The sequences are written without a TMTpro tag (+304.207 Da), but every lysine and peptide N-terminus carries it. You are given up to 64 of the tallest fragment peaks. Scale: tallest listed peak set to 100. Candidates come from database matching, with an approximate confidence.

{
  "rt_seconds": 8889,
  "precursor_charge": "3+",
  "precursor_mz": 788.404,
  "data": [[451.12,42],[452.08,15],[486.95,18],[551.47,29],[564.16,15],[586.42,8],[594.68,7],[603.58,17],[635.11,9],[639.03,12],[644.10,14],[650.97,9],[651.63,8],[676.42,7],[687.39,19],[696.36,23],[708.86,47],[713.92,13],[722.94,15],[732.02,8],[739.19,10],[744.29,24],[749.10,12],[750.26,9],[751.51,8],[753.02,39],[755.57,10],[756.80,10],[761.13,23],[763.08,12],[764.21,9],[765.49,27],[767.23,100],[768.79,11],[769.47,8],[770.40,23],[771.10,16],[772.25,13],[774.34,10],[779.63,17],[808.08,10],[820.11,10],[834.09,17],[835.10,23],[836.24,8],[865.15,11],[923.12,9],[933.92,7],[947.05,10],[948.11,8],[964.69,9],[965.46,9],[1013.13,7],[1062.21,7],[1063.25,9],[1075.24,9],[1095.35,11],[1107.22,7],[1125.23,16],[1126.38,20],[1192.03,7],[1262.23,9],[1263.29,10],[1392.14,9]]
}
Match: M(+15.99)LGNVHEAEDIAQEAFIR (prob. 0.99)
Mods: oxidation on M1
Elemental formula: C96[13C]7H164N26[15N]2O33S
Theoretical neutral mass: 2362.1912 Da
Explained intensity: 23%
Cleavages seen: 10 of 17
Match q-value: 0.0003
Residues whose order the peaks leave open: M1-V5, E14-A15, F16-R18
Matched peaks:
y5: 635.11
y6: 763.08
y7: 834.09
y9: 1062.21
y11: 1262.23
y12 2+: 696.36
b5: 835.10
b8 2+: 586.42
b9 2+: 650.97
b10 2+: 708.86
b11 2+: 765.49
b13 2+: 865.15
b15 2+: 964.69
b5 13C: 836.24

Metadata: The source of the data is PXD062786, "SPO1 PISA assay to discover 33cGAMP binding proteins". Derived from Bacillus phage SPO1. The study asks which proteins in Bacillus phage SPO1-infected cell lysate bind the bacterial immune signal 3′3′-cGAMP, as part of discovering the anti-CBASS protein Acb4. Lysates were incubated with buffer, 3′3′-cGAMP or 3′3′-cGG, heated across a temperature gradient, and the soluble proteins were compared by TMT-multiplexed proteome integral solubility alteration (PISA) proteomics. enzyme=trypsin. Acquisition details: instrument Orbitrap Eclipse, fragmentation CID. Expect fragment mass errors of up to 0.5 m/z.